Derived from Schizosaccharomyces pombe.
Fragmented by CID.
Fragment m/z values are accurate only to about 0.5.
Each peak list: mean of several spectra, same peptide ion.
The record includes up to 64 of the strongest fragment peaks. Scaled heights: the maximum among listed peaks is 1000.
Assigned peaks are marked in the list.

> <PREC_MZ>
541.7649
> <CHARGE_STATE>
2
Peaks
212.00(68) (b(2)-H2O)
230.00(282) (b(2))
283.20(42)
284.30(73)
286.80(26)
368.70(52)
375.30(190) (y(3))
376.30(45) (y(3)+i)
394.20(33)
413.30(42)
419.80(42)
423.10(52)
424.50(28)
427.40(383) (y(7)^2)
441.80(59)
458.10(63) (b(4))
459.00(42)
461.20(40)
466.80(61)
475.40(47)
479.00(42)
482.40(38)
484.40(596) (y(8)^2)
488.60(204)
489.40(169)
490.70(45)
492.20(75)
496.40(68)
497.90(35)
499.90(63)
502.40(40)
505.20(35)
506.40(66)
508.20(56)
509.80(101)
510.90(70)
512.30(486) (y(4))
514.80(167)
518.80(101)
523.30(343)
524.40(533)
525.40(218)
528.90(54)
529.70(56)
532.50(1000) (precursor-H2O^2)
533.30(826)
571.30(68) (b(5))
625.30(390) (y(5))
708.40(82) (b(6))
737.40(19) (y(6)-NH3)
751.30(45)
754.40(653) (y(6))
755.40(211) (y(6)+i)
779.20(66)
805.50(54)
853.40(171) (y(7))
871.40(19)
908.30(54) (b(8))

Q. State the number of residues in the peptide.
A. A total of 9 residues.

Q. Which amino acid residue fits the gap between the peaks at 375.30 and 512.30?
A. Here the gap is 137.00, a match for histidine (H) with its residue mass of 137.06.

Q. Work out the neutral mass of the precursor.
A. In daltons, 1081.515, from (m/z − 1.00728) × 2.

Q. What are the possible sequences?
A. DNVELHAER
How sure: 99%
Other contenders: -

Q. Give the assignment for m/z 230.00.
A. The peak at m/z 230.00 belongs to b(2), i.e. the first 2 residues (DN), charge 1+.